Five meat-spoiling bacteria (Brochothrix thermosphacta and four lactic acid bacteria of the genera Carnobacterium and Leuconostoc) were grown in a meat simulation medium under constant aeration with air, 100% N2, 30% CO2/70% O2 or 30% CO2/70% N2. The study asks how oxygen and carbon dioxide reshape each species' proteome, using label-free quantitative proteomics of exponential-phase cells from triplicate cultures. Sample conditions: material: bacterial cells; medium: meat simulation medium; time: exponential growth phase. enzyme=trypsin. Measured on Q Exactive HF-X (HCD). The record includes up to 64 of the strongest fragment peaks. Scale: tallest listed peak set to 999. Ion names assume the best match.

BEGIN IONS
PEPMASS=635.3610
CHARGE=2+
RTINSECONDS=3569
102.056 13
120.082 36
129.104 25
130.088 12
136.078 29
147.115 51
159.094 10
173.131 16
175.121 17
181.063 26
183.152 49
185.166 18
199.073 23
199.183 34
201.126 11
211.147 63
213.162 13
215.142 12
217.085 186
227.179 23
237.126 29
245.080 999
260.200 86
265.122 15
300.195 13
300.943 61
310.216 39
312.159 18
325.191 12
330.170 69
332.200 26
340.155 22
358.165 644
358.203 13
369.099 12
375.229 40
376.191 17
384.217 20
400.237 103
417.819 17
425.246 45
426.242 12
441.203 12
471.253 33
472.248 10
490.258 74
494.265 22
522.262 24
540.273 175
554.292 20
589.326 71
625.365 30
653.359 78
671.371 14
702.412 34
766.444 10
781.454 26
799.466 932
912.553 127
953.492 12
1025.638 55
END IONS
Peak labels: y1 +K (147.115); y2 +I (260.200); y3 +D (375.229); y4 +D (490.258); y5 +V (589.326); y6 +L (702.412); y7 +P (799.466); y7²⁺ (400.237); y8 +L (912.553); y9 +L (1025.638); b2 +DE (245.080); b3 +L (358.165); b4 +L (471.253); y1-H2O (129.104); y1-NH3 (130.088); y3-NH3 (358.203); y4-H2O (472.248); y7-H2O (781.454); b3-H2O (340.155); a2 (217.085); a3 (330.170); int. LP-CO (183.152); int. LV-CO (185.166); int. LL-CO (199.183); int. LP (211.147); int. LV (213.162); int. LL (227.179); int. PLV (310.216); int. PLVD (425.246); int. PLVDD (540.273); int. PLVDDI (653.359); Imm-E (102.056)
ID: DELLPLVDDIK (99%)
Calculated monoisotopic mass: 1268.6864 Da | Cleavages seen: 9 of 10 | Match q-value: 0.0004 | Source protein: Glutamyl aminopeptidase (pepA, A0A9Q3SUW3) | Precursor neutral mass: 1268.707 Da | Residues whose order the peaks leave open: D1-E2